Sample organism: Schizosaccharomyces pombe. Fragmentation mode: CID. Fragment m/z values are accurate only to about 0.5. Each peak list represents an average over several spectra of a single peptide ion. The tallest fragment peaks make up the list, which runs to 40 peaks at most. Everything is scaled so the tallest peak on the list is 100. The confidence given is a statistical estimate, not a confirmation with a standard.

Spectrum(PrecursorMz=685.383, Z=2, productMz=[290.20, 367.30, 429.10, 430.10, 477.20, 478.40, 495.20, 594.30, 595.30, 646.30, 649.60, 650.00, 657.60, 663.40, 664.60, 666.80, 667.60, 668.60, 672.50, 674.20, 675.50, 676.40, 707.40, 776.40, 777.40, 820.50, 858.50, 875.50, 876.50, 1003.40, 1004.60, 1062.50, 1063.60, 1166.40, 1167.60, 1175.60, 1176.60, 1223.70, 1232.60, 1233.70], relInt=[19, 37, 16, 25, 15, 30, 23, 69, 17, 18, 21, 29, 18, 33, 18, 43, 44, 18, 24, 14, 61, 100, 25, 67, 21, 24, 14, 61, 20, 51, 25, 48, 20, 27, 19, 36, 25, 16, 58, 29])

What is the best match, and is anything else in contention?
HGINQLIVQYGK (0.99)

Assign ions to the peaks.
b3-H2O at 290.20 | y3 at 367.30 | y4-H2O at 477.20 | y4 at 495.20 | y5 at 594.30 | y5 isotope at 595.30 | b6-NH3 at 646.30 | b6 at 663.40 | b6 isotope at 664.60 | precursor-H2O++ at 676.40 | y6 at 707.40 | b7 at 776.40 | b7 isotope at 777.40 | y7 at 820.50 | b8-NH3 at 858.50 | b8 at 875.50 | b8 isotope at 876.50 | b9 at 1003.40 | b9 isotope at 1004.60 | y9 at 1062.50 | y9 isotope at 1063.60 | y10 at 1175.60 | y10 isotope at 1176.60 | b11 at 1223.70 | y11 at 1232.60 | y11 isotope at 1233.70

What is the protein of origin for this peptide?
UDP-N-acetylglucosamine transferase subunit alg13 (alg13, O14190), residues 31 to 42.

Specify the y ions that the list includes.
y3, y4, y5, y6, y7, y9, y10 and y11.

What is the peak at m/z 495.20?
Ion y4 is the peak at m/z 495.20: the last 4 residues (QYGK), charge 1+.

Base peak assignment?
The peak at m/z 676.40 is the ion precursor-H2O++, which here means the whole peptide after loss of water.